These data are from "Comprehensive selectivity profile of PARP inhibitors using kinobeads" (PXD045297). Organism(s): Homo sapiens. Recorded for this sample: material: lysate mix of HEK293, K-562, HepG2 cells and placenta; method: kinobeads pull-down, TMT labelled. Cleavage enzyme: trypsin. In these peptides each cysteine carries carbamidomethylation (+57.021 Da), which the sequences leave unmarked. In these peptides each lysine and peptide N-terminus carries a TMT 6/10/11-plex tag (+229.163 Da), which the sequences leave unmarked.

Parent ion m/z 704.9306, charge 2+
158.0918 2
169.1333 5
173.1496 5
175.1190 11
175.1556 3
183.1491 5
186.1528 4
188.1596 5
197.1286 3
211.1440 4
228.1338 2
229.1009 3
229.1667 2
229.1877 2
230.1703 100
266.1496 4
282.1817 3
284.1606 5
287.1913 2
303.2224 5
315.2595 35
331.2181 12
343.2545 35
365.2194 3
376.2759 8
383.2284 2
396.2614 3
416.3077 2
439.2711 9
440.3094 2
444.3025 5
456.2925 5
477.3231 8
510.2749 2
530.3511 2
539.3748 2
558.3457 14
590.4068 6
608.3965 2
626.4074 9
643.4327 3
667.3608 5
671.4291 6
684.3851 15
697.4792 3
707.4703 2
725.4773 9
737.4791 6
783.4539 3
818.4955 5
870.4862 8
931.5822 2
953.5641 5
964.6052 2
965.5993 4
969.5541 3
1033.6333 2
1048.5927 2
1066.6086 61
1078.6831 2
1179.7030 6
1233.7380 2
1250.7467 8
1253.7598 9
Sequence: LPVSVPMPIAR
Chance of being right: 0.99
Share of listed intensity explained: 70%
Bonds covered: 7 of 10
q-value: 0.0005
From protein: Mitogen-activated protein kinase kinase kinase 4 (MAP3K4, Q9Y6R4)
Residues: 198-208
Neutral mass: 1407.847 Da
Residues the ladder does not order: P6-M7, P8-A10
Peak identities: y1-NH3 at 158.0918, int. PV-CO at 169.1333, y1 at 175.1190, int. PI-CO at 183.1491, int. PV at 197.1286, int. PI at 211.1440, int. PM at 229.1009, tag ion at 230.1703, int. PVS-H2O at 266.1496, int. PIA at 282.1817, int. PVS at 284.1606, a1 at 315.2595, b1 at 343.2545, int. PVSV at 383.2284, y4-NH3 at 439.2711, b2 at 440.3094, y4 at 456.2925, int. PMPIA at 510.2749, b3 at 539.3748, b4-H2O at 608.3965, b4 at 626.4074, y6-NH3 at 667.3608, y6 at 684.3851, a5 at 697.4792, b5-H2O at 707.4703, b5 at 725.4773, y7 at 783.4539, y8 at 870.4862, b7 at 953.5641, y9 at 969.5541, y10-H2O at 1048.5927, y10 at 1066.6086